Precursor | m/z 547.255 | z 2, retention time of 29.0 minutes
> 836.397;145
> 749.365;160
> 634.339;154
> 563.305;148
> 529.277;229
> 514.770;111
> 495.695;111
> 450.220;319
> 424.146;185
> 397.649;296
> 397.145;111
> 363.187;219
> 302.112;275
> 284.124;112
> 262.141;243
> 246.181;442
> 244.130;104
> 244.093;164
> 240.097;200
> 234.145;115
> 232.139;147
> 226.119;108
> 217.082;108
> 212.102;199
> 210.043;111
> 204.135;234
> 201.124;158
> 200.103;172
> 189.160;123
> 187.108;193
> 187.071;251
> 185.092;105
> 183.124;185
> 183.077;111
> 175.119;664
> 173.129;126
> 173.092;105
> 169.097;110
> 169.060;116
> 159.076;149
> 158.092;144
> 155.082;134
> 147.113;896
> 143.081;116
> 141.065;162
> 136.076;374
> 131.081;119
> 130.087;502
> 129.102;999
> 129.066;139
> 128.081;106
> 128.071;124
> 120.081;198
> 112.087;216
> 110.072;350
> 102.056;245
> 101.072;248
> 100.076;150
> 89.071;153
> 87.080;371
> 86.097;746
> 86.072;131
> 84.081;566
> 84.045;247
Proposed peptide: EGASDALSTDK
P(correct): 0.99
Competing matches: -
Modified residues: none
Molecular formula: C43H72N12O21
Calculated monoisotopic mass: 1092.4935 Da
Matched intensity: 43%
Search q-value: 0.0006
Annotation:
> 836.397;145 (y8)
> 749.365;160 (y7)
> 634.339;154 (y6)
> 563.305;148 (y5)
> 529.277;229 (?)
> 514.770;111 (?)
> 495.695;111 (?)
> 450.220;319 (y4)
> 424.146;185 (?)
> 397.649;296 (?)
> 397.145;111 (?)
> 363.187;219 (y3)
> 302.112;275 (?)
> 284.124;112 (?)
> 262.141;243 (y2)
> 246.181;442 (?)
> 244.130;104 (y2-H2O)
> 244.093;164 (?)
> 240.097;200 (b3-H2O)
> 234.145;115 (?)
> 232.139;147 (?)
> 226.119;108 (?)
> 217.082;108 (?)
> 212.102;199 (?)
> 210.043;111 (?)
> 204.135;234 (?)
> 201.124;158 (?)
> 200.103;172 (?)
> 189.160;123 (?)
> 187.108;193 (?)
> 187.071;251 (b2)
> 185.092;105 (?)
> 183.124;185 (?)
> 183.077;111 (?)
> 175.119;664 (?)
> 173.129;126 (?)
> 173.092;105 (?)
> 169.097;110 (?)
> 169.060;116 (b2-H2O)
> 159.076;149 (a2)
> 158.092;144 (?)
> 155.082;134 (?)
> 147.113;896 (y1)
> 143.081;116 (?)
> 141.065;162 (?)
> 136.076;374 (?)
> 131.081;119 (?)
> 130.087;502 (y1-NH3)
> 129.102;999 (y1-H2O)
> 129.066;139 (?)
> 128.081;106 (?)
> 128.071;124 (?)
> 120.081;198 (?)
> 112.087;216 (?)
> 110.072;350 (?)
> 102.056;245 (a1)
> 101.072;248 (?)
> 100.076;150 (?)
> 89.071;153 (?)
> 87.080;371 (?)
> 86.097;746 (immonium L/I)
> 86.072;131 (?)
> 84.081;566 (immonium K-NH3)
> 84.045;247 (immonium E-H2O)

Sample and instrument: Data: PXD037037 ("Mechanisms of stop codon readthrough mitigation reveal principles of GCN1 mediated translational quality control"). Organisms in this study: Caenorhabditis elegans and Homo sapiens. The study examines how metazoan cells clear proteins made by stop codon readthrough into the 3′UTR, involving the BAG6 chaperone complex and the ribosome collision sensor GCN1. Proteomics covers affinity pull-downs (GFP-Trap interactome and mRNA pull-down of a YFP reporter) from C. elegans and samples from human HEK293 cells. Digest: trypsin. MS instrument: Q Exactive HF | fragmentation: HCD.